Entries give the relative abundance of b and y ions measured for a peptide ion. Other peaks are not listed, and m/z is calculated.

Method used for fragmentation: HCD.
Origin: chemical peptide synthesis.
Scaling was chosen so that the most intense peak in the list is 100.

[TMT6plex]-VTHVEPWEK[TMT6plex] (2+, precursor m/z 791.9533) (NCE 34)
329.239 31 b(1)
376.276 28 y(1)
430.286 27 b(2)
505.318 14 y(2)
567.345 41 b(3)
577.314 4 y(7)²⁺
627.838 7 y(8)²⁺
666.414 31 b(4)
691.398 6 y(3)
788.450 100 y(4)
795.456 51 b(5)
917.493 40 y(5)
1016.561 22 y(6)
1078.588 4 b(7)
1153.620 12 y(7)
1207.631 8 b(8)
1254.668 17 y(8)

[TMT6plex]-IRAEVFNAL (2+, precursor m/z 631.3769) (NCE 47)
132.102 25 y(1)
203.139 10 y(2)
343.254 15 b(1)
350.221 100 b(4)²⁺
399.755 14 b(5)²⁺
473.290 12 b(6)²⁺
499.355 6 b(2)
530.311 15 b(7)²⁺
570.393 3 b(3)
699.435 25 b(4)
798.503 8 b(5)
945.572 4 b(6)
1059.615 4 b(7)

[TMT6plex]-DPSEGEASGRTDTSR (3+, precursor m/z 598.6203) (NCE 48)
175.119 51 y(1)
262.151 10 y(2)
345.197 100 b(1)
363.199 71 y(3)
368.191 2 y(6)²⁺
396.702 2 y(7)²⁺
440.218 2 y(8)²⁺
442.250 10 b(2)
475.736 14 y(9)²⁺
478.226 9 y(4)
529.282 23 b(3)
540.257 1 y(10)²⁺
568.768 9 y(11)²⁺
579.273 15 y(5)
608.294 1 b(10)²⁺
633.289 2 y(12)²⁺
658.325 17 b(4)
676.805 3 y(13)²⁺
715.346 24 b(5)
716.331 17 b(12)²⁺
725.332 24 y(14)²⁺
844.389 15 b(6)
915.426 3 b(7)
1059.479 1 b(9)

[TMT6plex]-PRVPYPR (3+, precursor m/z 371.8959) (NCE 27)
175.119 36 y(1)
242.166 92 b(2)²⁺
266.648 37 y(4)²⁺
272.172 30 y(2)
291.700 21 b(3)²⁺
316.182 3 y(5)²⁺
340.226 8 b(4)²⁺
421.758 75 b(5)²⁺
435.235 19 y(3)
470.284 14 b(6)²⁺
532.288 100 y(4)
631.356 16 y(5)
842.509 3 b(5)

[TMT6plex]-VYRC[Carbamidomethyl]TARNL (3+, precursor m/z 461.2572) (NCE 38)
132.102 15 y(1)
246.145 8 y(2)
324.705 45 b(3)²⁺
329.239 100 b(1)
402.246 10 y(3)
404.720 12 b(4)²⁺
445.735 5 y(7)²⁺
455.244 43 b(5)²⁺
473.283 47 y(4)
490.763 55 b(6)²⁺
492.302 56 b(2)
527.267 22 y(8)²⁺
568.813 12 b(7)²⁺
574.331 49 y(5)
648.403 5 b(3)
734.361 39 y(6)